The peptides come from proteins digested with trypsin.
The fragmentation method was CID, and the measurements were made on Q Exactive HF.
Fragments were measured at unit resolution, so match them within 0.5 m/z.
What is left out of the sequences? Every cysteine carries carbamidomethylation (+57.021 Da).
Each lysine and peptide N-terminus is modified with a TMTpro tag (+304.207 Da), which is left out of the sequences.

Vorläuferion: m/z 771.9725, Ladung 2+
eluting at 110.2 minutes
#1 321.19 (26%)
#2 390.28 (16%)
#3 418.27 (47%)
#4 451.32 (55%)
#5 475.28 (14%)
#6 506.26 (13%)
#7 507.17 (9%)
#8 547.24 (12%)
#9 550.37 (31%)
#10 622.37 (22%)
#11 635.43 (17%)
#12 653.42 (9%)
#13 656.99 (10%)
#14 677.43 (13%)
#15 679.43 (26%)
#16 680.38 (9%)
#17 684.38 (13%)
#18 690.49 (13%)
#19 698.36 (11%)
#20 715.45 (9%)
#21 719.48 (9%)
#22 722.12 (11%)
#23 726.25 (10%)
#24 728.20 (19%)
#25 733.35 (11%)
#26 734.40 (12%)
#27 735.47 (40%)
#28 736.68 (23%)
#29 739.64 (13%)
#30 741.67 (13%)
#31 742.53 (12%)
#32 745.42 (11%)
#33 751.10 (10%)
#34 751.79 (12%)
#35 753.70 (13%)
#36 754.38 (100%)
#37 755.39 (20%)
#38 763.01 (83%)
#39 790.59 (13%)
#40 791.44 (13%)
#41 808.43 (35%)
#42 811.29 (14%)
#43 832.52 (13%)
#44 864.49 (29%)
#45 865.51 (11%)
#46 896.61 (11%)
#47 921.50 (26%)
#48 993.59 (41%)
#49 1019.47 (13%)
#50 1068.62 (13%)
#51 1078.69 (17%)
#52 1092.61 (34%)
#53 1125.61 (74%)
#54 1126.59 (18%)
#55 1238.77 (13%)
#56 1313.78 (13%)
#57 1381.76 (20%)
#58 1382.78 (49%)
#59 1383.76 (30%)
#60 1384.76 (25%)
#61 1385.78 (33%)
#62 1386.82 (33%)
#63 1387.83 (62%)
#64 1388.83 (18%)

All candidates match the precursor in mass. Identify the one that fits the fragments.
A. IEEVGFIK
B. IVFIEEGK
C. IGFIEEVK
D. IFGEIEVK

Option C, IGFIEEVK.

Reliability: confident
Explained peaks: precursor-18^2 (763.01), y7 (1125.61), y1 (451.32), b1 (418.27), b6 (993.59), b4 (735.47), y4 (808.43), b7 (1092.61), y2 (550.37), b5 (864.49), y5 (921.50), y3 (679.43), b3 (622.37), y7+i (1126.59), a1 (390.28), b2 (475.28), y6 (1068.62), b5+i (865.51), y3+i (680.38)